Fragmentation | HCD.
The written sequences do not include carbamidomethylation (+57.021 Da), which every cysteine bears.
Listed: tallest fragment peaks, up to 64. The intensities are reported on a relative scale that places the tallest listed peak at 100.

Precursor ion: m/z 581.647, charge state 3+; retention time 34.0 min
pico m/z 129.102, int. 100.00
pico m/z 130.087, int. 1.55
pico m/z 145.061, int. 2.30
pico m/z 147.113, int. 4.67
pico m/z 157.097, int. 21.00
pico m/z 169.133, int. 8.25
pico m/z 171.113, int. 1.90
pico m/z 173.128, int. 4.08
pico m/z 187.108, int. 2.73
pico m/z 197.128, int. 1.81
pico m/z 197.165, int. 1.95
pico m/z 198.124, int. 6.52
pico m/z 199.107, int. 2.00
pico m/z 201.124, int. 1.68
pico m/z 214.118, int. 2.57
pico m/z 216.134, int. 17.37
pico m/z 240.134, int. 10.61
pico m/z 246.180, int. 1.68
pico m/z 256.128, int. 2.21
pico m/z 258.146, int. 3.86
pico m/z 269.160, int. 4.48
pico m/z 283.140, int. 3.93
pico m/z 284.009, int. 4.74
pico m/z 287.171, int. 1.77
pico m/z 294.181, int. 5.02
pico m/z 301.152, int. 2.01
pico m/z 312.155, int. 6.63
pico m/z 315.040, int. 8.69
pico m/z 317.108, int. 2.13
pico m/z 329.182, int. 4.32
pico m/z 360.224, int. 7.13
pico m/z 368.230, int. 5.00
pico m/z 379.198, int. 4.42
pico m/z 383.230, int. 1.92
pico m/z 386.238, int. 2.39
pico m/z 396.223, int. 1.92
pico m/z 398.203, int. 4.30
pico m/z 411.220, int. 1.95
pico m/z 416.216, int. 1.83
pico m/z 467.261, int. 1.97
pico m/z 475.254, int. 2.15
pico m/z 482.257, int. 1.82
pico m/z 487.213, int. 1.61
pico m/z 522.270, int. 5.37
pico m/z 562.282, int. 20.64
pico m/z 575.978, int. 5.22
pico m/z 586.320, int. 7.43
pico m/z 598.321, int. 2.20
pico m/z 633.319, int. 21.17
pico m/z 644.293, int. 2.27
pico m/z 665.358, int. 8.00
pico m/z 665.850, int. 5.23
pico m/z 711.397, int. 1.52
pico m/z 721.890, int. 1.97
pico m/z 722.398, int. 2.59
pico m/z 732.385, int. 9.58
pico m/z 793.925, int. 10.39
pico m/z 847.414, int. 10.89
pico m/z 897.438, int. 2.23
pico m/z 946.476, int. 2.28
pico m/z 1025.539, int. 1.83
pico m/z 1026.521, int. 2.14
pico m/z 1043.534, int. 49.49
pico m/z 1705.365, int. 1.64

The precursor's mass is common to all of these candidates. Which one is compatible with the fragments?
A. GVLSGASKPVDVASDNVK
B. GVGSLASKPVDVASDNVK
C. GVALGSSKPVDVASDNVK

B. Matched fragment ions of the b and y series: 15 for A, 18 for B and 14 for C.

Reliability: 0.99
Ions assigned: a2 = 129.102 | y1-17 = 130.087 | internal GS = 145.061 | y1 = 147.113 | b2 = 157.097 | internal PV-28 = 169.133 | internal VA = 171.113 | internal SL-28 = 173.128 | internal PV = 197.128 | internal SK-18 = 198.124 | internal SL = 201.124 | b3 = 214.118 | internal SK = 216.134 | internal GSL-18 = 240.134 | y2 = 246.180 | internal GSL = 258.146 | internal ASK-18 = 269.160 | b4-18 = 283.140 | internal ASK = 287.171 | b4 = 301.152 | internal PVD = 312.155 | internal SDN = 317.108 | internal GSLA = 329.182 | y3 = 360.224 | b5-18 = 396.223 | internal PVDV = 411.220 | b6-18 = 467.261 | y4 = 475.254 | internal PVDVA = 482.257 | y10(2+) = 522.270 | y5 = 562.282 | p-17(3+) = 575.978 | y11(2+) = 586.320 | y6 = 633.319 | y13(2+) = 665.358 | y14(2+) = 721.890 | y14(2+) iso1 = 722.398 | y7 = 732.385 | y16(2+) = 793.925 | y8 = 847.414 | y9 = 946.476 | y10-18 = 1025.539 | y10-17 = 1026.521 | y10 = 1043.534